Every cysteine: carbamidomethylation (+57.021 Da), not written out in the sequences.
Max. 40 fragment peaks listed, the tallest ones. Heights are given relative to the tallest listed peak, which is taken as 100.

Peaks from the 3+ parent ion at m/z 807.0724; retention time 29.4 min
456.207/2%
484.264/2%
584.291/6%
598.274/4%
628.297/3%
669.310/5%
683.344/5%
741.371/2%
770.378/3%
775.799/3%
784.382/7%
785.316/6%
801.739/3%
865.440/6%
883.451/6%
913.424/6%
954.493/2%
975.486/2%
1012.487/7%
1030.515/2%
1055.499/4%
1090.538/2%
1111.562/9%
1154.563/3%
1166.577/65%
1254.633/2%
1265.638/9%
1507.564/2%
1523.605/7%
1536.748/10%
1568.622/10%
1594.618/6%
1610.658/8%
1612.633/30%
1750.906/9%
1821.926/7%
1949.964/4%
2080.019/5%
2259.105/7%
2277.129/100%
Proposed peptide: AAPTEQATIGDVVPDAVTVGQDHK
Assignment confidence: near certain
Molecular formula: C103H167N29O38 | Error: -3.0 ppm | Explained intensity: 69% | Protein match: PH domain-containing protein (PDIGIT_LOCUS1095, A0A9W4U303) | Observed mass: 2418.195 Da
Fragment assignments: 683.344: y6+, 784.382: y7+, 954.493: y9+, 1166.577: y11+, 1265.638: y12+, 1750.906: y17+, 1821.926: y18+, 1949.964: y19+, 975.486: y19++, 1090.538: y21++, 2277.129: y22+, 598.274: b6+, 669.310: b7+, 770.378: b8+, 883.451: b9+, 1055.499: b11+, 1154.563: b12+, 1536.748: b16+, 2259.105: y22-H2O+, 865.440: b9-H2O+, 456.207: PTEQ internal

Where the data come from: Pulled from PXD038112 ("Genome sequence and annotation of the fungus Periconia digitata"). The sample originates from Periconia digitata. Protein cleavage by trypsin. The instrument was timsTOF Pro.